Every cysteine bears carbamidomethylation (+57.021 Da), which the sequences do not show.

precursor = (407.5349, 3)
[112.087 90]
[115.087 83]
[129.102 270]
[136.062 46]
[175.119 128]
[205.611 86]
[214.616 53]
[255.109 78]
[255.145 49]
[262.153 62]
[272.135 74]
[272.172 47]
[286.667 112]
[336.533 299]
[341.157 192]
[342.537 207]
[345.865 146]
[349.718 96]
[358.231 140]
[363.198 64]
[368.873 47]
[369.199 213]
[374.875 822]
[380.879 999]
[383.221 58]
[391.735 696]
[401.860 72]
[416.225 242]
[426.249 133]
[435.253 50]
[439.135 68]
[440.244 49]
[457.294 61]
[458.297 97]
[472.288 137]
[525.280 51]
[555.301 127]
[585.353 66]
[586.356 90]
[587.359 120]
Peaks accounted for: {"175.12": "y1", "272.17": "y2", "416.23": "y4", "286.67": "y5^2+", "391.74": "y7^2+", "369.20": "y9^3+", "272.14": "b2", "439.14": "b3", "255.15": "y2-NH3", "555.30": "y5-NH3", "383.22": "y7-NH3^2+", "426.25": "y8-H3PO4^2+", "255.11": "b2-NH3", "341.16": "b3-H3PO4", "374.88": "prec-H3PO4^3+", "401.86": "prec-NH3^3+", "112.09": "R-NH3 immonium"}
Candidate: DRS[Phospho]PIRGSPR
Estimated probability: 99%
Monoisotopic mass: 1219.5823 Da; Matched intensity: 49%; From protein: Nuclear receptor coactivator 5 (NCOA5, Q9HCD5); Order not shown by the fragments: P4-I5, G7-S8

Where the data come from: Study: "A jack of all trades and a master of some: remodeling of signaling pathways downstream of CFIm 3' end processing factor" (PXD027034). Species: Homo sapiens. Sample details: material: cultured cells (cell line). Spectra were acquired on Q Exactive HF.